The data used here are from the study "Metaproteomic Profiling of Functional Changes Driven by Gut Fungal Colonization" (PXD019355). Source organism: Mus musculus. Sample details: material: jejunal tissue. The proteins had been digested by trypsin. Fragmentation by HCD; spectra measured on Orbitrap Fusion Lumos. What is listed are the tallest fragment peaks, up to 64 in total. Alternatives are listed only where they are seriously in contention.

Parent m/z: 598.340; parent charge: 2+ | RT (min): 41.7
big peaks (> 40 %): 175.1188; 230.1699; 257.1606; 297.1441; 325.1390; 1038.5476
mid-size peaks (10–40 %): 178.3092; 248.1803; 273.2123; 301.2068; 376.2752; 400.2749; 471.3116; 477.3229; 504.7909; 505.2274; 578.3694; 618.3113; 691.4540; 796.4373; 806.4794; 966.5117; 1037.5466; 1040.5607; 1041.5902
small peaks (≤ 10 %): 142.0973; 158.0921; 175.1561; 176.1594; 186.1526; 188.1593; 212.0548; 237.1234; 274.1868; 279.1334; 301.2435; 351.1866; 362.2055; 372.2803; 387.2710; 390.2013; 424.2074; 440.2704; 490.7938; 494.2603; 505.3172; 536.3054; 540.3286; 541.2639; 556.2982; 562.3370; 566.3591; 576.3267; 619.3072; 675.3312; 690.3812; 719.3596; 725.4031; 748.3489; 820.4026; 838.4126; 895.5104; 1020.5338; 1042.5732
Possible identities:
#1 EDLFITTK[TMT6plex], probability 80%
#2 EDIFLTTK[TMT6plex], probability 10%
Mass alone cannot separate the I and L versions.
Precursor neutral mass: 1194.665 Da
Fragment assignments (top candidate): 230.1699: intact tag, 376.2752: y1, 477.3229: y2, 505.2274: b4, 578.3694: y3, 618.3113: b5, 691.4540: y4, 719.3596: b6, 820.4026: b7